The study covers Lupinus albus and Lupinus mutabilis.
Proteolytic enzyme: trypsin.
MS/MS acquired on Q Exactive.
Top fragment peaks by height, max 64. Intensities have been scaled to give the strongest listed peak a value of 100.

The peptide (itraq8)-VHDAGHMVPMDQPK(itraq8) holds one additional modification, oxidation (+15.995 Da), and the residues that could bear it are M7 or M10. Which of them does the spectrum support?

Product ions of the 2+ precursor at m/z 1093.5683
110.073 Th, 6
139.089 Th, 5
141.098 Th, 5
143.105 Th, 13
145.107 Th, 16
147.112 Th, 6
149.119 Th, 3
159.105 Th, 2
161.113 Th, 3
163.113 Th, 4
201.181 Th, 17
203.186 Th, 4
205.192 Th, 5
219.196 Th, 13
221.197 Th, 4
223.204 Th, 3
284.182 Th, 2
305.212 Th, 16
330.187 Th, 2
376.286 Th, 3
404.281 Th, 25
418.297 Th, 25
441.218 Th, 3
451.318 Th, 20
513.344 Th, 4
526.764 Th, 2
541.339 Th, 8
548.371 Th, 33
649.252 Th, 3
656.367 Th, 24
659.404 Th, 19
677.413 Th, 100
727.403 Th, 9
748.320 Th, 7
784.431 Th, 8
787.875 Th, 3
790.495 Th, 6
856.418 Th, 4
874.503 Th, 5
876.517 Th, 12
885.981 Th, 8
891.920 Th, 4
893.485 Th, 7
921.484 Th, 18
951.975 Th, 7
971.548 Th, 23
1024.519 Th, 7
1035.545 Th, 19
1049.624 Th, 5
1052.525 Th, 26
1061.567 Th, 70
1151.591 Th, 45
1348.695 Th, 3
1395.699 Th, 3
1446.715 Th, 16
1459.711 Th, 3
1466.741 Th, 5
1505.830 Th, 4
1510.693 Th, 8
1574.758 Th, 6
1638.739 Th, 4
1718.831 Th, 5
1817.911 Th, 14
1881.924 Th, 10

There is a fit between y6 at 1035.545, b7 at 1052.525 and b8 at 1151.591 and M10, and none between y6 at 1035.545, b7 at 1052.525 and b8 at 1151.591 and M7. The modified residue is M10: (itraq8)-VHDAGHMVPM(ox)DQPK(itraq8).

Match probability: 0.99
Assigned peaks: [(451.318, "y1"), (548.371, "y2"), (1035.545, "y6"), (891.920, "y13^2"), (404.281, "b1"), (541.339, "b2"), (656.367, "b3"), (727.403, "b4"), (784.431, "b5"), (921.484, "b6"), (1052.525, "b7"), (526.764, "b7^2"), (1151.591, "b8"), (1510.693, "b11"), (659.404, "y3-NH3"), (971.548, "y6-CH4SO"), (1446.715, "b11-CH4SO"), (1574.758, "b12-CH4SO"), (376.286, "a1"), (513.344, "a2"), (893.485, "a6"), (1061.567, "prec-CH4SO^2"), (110.073, "immonium H"), (305.212, "intact tag")]